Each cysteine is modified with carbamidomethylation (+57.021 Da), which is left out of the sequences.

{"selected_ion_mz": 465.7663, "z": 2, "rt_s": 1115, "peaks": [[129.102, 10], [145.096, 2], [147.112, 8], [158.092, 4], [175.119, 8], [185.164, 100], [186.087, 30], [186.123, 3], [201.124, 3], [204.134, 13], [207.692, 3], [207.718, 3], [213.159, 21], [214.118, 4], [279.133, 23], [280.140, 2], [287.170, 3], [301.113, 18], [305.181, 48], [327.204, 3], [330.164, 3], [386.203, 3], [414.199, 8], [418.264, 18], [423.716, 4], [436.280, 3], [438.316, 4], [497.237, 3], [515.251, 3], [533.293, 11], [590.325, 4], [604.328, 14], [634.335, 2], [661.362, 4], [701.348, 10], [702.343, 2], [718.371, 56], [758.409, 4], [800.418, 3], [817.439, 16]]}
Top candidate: IVNADITGK
Estimated probability: 0.99
Modifications: none; Elemental formula: C40H71N11O14; Monoisotopic mass: 929.5182 Da; Precursor error: -0.2 ppm; Explained intensity: 84%; Bonds covered: 8 of 8; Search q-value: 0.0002; Order not shown by the fragments: none
Interpreted peaks:
- y1-18, 129.102
- y1, 147.112
- int(NA-28), 158.092
- a2, 185.164
- int(NA), 186.087
- y2-18, 186.123
- y4-17^2, 201.124
- y2, 204.134
- b2, 213.159
- int(VN), 214.118
- y3-18, 287.170
- int(NAD), 301.113
- y3, 305.181
- b3, 327.204
- int(DIT), 330.164
- int(NADI), 414.199
- y4, 418.264
- y5, 533.293
- y6, 604.328
- y7-17, 701.348
- y7, 718.371
- y8-17, 800.418
- y8, 817.439

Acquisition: enzyme=trypsin. Recorded with HCD fragmentation (instrument: Q Exactive).